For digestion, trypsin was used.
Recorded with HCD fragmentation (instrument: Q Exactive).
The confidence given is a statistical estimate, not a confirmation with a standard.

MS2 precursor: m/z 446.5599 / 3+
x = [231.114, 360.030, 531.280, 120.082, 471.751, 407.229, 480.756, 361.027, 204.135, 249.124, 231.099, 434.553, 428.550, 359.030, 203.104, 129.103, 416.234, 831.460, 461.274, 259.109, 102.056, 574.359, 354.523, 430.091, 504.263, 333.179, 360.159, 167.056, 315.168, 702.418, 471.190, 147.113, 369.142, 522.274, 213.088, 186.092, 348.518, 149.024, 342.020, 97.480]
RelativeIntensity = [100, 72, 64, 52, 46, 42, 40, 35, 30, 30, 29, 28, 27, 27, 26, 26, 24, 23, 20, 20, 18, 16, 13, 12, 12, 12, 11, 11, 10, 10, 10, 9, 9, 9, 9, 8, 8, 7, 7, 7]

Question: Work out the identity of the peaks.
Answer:
531.280,y9^2
120.082,immonium F
471.751,y8-H2O^2
407.229,y7-H2O^2
480.756,y8^2
204.135,y2
249.124,a2
231.099,internal-TE
203.104,internal-TE-CO
129.103,y1-H2O
416.234,y7^2
831.460,y7
461.274,y4
259.109,b2-H2O
102.056,a1
574.359,y5
354.523,y9^3
333.179,y3
360.159,b3-H2O
315.168,y3-H2O
702.418,y6
147.113,y1
522.274,y9-H2O^2
213.088,internal-TE-H2O

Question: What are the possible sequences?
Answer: EFTEEQLKEGK
Match probability: 99%